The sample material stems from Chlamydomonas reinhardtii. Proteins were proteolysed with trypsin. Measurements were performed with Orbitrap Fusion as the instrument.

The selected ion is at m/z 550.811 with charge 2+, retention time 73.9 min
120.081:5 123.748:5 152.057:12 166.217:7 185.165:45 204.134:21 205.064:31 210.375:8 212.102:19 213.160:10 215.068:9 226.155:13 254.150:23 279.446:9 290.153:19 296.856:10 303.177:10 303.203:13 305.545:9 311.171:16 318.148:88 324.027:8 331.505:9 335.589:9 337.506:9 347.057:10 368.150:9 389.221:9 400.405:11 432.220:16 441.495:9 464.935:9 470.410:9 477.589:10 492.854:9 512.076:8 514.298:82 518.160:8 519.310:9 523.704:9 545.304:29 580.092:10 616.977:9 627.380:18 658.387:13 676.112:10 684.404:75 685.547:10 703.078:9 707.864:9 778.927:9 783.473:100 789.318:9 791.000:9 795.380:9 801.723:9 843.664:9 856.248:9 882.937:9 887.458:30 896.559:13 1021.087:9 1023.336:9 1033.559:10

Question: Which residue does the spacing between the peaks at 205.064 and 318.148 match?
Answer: Taking the difference yields 113.084, in agreement with leucine or isoleucine (L/I), residue mass 113.084.

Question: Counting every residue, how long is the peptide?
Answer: The peptide is 11 residues long.

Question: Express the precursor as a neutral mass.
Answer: The neutral mass is 1099.607 Da, from (m/z − 1.00728) × 2.

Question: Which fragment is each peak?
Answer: int(IV-CO) (185.165), y2 (204.134), b2 (205.064), int(PN) (212.102), int(IV) (213.160), b3-CH4SO (254.150), a3 (290.153), y3 (303.203), int(PNV) (311.171), b3 (318.148), y5 (514.298), y6 (627.380), y7 (684.404), y8 (783.473), y9 (896.559)

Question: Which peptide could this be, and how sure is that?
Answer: M[+15.9949]GIVGLPNVGK (near certain, 99%)

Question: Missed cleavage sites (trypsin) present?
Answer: No, none.

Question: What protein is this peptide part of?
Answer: Obg-like ATPase 1 (CHLRE_02g083600v5, A8I882), residues 27 to 37.

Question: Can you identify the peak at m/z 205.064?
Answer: The ion at m/z 205.064 is b2, corresponding to the first 2 residues (MG), charge 1+.

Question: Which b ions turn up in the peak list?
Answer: b2 and b3.